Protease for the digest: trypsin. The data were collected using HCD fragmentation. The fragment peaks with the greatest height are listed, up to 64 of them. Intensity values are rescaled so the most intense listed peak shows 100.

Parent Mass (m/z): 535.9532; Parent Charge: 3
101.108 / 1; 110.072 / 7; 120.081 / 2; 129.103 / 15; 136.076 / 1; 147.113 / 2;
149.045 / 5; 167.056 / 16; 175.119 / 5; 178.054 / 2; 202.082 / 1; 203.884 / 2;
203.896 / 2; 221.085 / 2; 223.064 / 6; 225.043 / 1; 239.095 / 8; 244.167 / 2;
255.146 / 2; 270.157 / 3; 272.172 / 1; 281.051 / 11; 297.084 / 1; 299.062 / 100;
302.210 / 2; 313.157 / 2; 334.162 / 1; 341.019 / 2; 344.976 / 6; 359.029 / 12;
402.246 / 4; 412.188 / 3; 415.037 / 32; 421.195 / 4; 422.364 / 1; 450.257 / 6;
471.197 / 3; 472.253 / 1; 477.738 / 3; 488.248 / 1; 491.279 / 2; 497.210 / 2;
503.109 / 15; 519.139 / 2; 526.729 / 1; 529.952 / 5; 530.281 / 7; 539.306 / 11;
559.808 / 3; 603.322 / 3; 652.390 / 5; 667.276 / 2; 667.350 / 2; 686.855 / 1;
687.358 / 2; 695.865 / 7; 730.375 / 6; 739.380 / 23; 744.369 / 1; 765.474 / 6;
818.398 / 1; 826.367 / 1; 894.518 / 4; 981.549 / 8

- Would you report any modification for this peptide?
  Modifications to report: none.

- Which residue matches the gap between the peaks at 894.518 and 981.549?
  A gap of 87.031 fits serine (S), residue mass 87.032.

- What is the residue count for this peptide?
  The peptide has 15 residues.

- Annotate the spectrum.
  175.119,y1 +R
402.246,y3 +NL
539.306,y4 +H
270.157,y4^2
652.390,y5 +I
765.474,y6 +L
894.518,y7 +E
981.549,y8 +S
491.279,y8^2
559.808,y9^2 +H
603.322,y10^2 +S
667.350,y12^2 +GA
695.865,y13^2 +G
739.380,y14^2 +S
488.248,b6
313.157,b7^2 +H
421.195,b9^2 +SE
477.738,b10^2 +L
686.855,y13-H2O^2
687.358,y13-NH3^2
730.375,y14-H2O^2
255.146,b3-H2O
412.188,b9-H2O^2
101.108,a1
529.952,prec-H2O^3
530.281,prec-NH3^3
202.082,internal SGG
110.072,imm(H)

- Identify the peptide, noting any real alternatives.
  * KSGGASHSELIHNLR, 99%

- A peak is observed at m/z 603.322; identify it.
  At m/z 603.322: y10^2, corresponding to the last 10 residues (SHSELIHNLR), charge 2+.

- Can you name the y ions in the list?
  y1, y3, y4, y5, y6, y7, y8, y9, y10, y12, y13 and y14.